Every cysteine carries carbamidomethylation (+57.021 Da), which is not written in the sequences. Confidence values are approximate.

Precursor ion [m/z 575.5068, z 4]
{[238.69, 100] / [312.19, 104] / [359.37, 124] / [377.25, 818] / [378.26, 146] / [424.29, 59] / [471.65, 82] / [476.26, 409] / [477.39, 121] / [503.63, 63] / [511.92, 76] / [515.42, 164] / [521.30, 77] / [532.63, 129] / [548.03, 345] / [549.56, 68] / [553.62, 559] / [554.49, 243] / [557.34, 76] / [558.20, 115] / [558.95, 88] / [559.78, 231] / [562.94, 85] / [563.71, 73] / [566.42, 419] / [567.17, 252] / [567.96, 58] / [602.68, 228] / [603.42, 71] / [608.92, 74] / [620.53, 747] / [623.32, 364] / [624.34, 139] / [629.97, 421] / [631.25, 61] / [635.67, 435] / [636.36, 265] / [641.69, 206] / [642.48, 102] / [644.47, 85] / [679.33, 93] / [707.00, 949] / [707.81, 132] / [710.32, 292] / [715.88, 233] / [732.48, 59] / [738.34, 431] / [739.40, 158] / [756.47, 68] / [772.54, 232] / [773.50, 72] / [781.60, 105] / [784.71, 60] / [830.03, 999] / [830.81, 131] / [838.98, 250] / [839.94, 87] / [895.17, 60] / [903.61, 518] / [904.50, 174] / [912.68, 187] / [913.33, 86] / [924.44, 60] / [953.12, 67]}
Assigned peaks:
238.69 → y4++
312.19 → y5++
377.25 → y3
378.26 → y3 13C
476.26 → y4
477.39 → y4 13C
623.32 → y5
624.34 → y5 13C
707.00 → b12-H2O++
715.88 → b12++
738.34 → y6
739.40 → y6 13C
772.54 → b13-H2O++
781.60 → b13++
830.03 → b14-H2O++
838.98 → b14++
912.68 → b15++
Potential peptides: {"EPYSPHQHPENNMDFVMAR": 0.90}
Chemical formula: C99H143N29O31S2
Mass error: +1.5 ppm
Bonds covered: 5 of 18
Measured neutral mass: 2297.998 Da

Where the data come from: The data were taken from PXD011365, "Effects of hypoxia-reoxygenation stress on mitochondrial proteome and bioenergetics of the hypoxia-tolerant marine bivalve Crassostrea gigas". The analysed material came from Magallana gigas. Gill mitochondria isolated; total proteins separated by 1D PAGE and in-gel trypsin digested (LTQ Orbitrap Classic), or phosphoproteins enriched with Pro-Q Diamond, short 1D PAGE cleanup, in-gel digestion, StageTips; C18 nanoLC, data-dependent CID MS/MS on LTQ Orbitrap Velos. Recorded for this sample: material: gill mitochondria; extract: phosphoprotein-enriched mitochondrial proteins. Proteolytic enzyme: trypsin. Fragment tolerance: 0.5 m/z.